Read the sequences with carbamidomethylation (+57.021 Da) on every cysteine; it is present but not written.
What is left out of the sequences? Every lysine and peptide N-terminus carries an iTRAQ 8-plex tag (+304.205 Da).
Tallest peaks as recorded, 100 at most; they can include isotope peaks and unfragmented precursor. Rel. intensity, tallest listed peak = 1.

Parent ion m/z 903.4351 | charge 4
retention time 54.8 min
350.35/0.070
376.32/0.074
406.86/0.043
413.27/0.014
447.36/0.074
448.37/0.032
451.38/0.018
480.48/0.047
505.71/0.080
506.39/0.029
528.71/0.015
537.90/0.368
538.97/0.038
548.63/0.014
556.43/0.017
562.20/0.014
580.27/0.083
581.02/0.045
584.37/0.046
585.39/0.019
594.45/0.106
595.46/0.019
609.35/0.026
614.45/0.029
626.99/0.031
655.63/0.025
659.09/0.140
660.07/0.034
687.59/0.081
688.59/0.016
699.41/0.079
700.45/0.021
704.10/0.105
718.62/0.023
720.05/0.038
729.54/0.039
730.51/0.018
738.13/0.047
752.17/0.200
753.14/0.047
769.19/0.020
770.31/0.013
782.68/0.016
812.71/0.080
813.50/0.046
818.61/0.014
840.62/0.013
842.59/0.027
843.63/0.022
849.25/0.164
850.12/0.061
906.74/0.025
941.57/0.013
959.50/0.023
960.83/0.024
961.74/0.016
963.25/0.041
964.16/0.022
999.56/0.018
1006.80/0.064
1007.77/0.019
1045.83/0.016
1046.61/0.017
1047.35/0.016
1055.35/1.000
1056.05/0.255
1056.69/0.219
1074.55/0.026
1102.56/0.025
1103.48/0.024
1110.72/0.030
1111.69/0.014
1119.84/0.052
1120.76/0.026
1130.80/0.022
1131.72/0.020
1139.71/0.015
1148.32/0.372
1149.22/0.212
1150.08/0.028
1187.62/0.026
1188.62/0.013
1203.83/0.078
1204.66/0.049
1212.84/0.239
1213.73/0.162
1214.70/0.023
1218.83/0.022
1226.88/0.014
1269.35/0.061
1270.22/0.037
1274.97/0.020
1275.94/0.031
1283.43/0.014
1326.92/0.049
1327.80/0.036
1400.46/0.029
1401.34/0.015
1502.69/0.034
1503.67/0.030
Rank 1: AAHDLM[+15.9949]DIEGEPSLDCTPIRETTESIFSR
Reliability: secure, 99%
Formula: C145[13C]7H244N41[15N]O55S2 | Calculated mass: 3609.7234 Da | Intensity explained: 61% | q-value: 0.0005
Explained peaks:
y(5): 609.35
y(14)++: 849.25
y(15)++: 906.74
y(16)++: 963.25
y(17)++: 1006.80
y(18)++: 1055.35
y(18)+++: 704.10
y(19)++: 1119.84
y(20)++: 1148.32
y(21)++: 1212.84
y(22)++: 1269.35
y(23)++: 1326.92
y(24)++: 1400.46
b(1): 376.32
b(2): 447.36
b(3): 584.37
b(4): 699.41
b(5): 812.71
b(6): 959.50
b(7): 1074.55
b(7)++: 537.90
b(8): 1187.62
b(8)++: 594.45
b(9)++: 659.09
b(10)++: 687.59
b(11): 1502.69
b(11)++: 752.17
b(7)-H2O: 1056.69
b(3) isotope: 585.39
b(4) isotope: 700.45
b(8) isotope: 1188.62
b(11) isotope: 1503.67

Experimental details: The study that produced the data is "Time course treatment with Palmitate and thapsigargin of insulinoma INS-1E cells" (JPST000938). Sample source (organism): Rattus rattus. Recorded for this sample: material: INS-1E insulinoma cells; strain: INS-1E. The peptides result from digestion with trypsin. Instrument = LTQ Orbitrap Velos; fragmentation = CID. The fragment scans are low resolution (about ±0.5 m/z).